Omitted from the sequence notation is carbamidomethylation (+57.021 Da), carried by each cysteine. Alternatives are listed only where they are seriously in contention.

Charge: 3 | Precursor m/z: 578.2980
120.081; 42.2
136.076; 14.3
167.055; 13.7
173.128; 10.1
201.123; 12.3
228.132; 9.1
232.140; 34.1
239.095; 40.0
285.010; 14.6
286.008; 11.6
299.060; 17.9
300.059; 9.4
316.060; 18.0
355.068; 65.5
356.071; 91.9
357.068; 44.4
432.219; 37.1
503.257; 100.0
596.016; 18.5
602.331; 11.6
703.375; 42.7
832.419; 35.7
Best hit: AGVESGLSSIETVAAEGR
Estimated confidence: highly likely
Mods: none
Monoisotopic mass: 1731.8639 Da
Error: +4.8 ppm
Cleavages seen: 7 of 17
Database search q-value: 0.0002
Source protein: LptE superfamily protein (CCNA_03866, A0A0H3CG81)
Protein's organism: Caulobacter vibrioides
Observed mass: 1731.872 Da
Residues whose order the peaks leave open: A1-V3, E4-I10, A15-E16, G17-R18
What each peak is:
503.26: y5
703.38: y7
432.22: y4
832.42: y8
232.14: y2
602.33: y6
228.13: b3

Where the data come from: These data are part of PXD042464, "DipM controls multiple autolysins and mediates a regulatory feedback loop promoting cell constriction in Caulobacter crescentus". The biological material was derived from Caulobacter vibrioides. Peptides were generated by digestion with trypsin. Spectra were acquired by HCD fragmentation; the instrument was Q Exactive Plus.